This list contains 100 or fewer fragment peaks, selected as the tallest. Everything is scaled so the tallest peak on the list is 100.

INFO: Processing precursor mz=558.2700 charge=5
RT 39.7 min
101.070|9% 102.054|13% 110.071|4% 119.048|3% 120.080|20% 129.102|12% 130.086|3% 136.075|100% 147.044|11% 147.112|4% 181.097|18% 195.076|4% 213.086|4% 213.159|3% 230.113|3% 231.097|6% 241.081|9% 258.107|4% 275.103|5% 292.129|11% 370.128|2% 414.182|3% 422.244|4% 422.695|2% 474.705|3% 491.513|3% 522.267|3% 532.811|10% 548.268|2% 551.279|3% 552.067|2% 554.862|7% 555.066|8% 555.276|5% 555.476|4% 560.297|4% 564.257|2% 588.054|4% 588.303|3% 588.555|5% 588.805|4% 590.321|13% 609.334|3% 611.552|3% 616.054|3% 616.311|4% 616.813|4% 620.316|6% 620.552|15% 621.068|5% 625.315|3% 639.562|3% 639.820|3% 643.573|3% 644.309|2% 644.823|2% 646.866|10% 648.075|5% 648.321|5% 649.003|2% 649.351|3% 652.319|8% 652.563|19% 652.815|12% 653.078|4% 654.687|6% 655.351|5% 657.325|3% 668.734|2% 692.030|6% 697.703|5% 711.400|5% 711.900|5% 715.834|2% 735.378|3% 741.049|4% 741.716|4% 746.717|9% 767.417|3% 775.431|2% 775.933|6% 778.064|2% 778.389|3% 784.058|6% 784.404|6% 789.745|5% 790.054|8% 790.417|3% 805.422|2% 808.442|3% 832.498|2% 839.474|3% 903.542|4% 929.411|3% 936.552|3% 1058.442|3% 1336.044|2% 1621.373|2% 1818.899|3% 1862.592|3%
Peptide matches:
#1 YQEEFEHFQQELDKKKEEFQK, strong
Formula: C126H183N31O41
Calculated mass: 2786.3188 Da
Precursor mass error: -1.8 ppm
Matched intensity: 43%
Bonds covered: 9 of 20
Source protein: Protein ERGIC-53 (LMAN1, P49257)
Protein's organism: Homo sapiens
Observed mass: 2786.314 Da
Stretches of unproven order: Y1-Q2, F5-Q10, K14-E17, F19-Q20
Peak annotations: immonium Y (136.075) | immonium F (120.080) | immonium E (102.054) | y9 2+ (590.321) | y1-H2O (129.102) | b2 (292.129) | y10 2+ (646.866) | y8 2+ (532.811) | y17 3+ (746.717) | immonium Q (101.070) | parent-NH3 5+ 13C (555.066) | parent-NH3 5+ (554.862) | y11 2+ 13C (711.900) | y11 2+ (711.400) | b2-NH3 (275.103) | y3 (422.244) | y1 (147.112) | immonium H (110.071) | y1-NH3 (130.086) | y6-H2O (790.417) | internal FEH (414.182) | y4 (551.279)

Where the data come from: Derived from Homo sapiens. Protein extracts digested with trypsin, each sample separated into about 24 fractions, analysed by nanoLC-MS/MS on LTQ Orbitrap Velos or LTQ Orbitrap Elite. The sample was digested using trypsin. For these spectra the fragmentation method was HCD.